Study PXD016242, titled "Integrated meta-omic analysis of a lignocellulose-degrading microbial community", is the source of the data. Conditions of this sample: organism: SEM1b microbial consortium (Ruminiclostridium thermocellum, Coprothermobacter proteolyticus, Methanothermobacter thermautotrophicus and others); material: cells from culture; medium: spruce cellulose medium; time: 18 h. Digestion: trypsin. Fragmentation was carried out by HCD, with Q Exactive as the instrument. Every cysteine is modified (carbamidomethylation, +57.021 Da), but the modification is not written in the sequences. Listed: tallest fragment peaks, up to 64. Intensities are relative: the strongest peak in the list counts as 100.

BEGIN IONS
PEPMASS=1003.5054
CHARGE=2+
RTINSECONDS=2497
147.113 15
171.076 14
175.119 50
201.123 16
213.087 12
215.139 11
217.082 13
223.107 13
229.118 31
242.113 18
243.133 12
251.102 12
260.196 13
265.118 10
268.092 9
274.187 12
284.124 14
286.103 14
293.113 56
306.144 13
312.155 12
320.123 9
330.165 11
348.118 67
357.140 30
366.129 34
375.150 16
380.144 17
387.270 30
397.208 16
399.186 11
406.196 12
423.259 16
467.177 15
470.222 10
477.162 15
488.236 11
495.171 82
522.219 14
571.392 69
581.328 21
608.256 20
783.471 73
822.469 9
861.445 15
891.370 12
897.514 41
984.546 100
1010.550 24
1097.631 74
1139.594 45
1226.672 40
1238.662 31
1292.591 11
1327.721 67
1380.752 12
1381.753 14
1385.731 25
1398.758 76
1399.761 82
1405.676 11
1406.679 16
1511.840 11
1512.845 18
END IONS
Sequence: DSYEIATEISNPDAILVR
Assignment confidence: confident, 99%
Mods: none
Chemical formula: C87H140N22O32
Precursor error: -2.1 ppm
Share of listed intensity explained: 73%
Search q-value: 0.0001
Protein match: D-3-phosphoglycerate dehydrogenase (Cthe_3035, A3DJV2)
Peak assignments: 175.12 = y1 | 201.12 = IS internal | 213.09 = PD internal | 215.14 = EI-CO internal | 223.11 = SY-CO internal | 243.13 = EI internal | 251.10 = SY internal | 265.12 = YE-CO internal | 274.19 = y2 | 284.12 = PDA internal | 293.11 = YE internal | 312.16 = EIS-H2O internal | 330.17 = EIS internal | 348.12 = b3-H2O | 366.13 = b3 | 380.14 = SYE internal | 387.27 = y3 | 397.21 = PDAI internal | 406.20 = YEI internal | 467.18 = a4 | 477.16 = b4-H2O | 495.17 = b4 | 571.39 = y5 | 608.26 = b5 | 783.47 = y7 | 891.37 = b8-H2O | 897.51 = y8 | 984.55 = y9 | 1097.63 = y10 | 1226.67 = y11 | 1327.72 = y12 | 1380.75 = y13-H2O | 1381.75 = y13-H2O iso1 | 1398.76 = y13 | 1399.76 = y13 iso1 | 1511.84 = y14 | 1512.85 = y14 iso1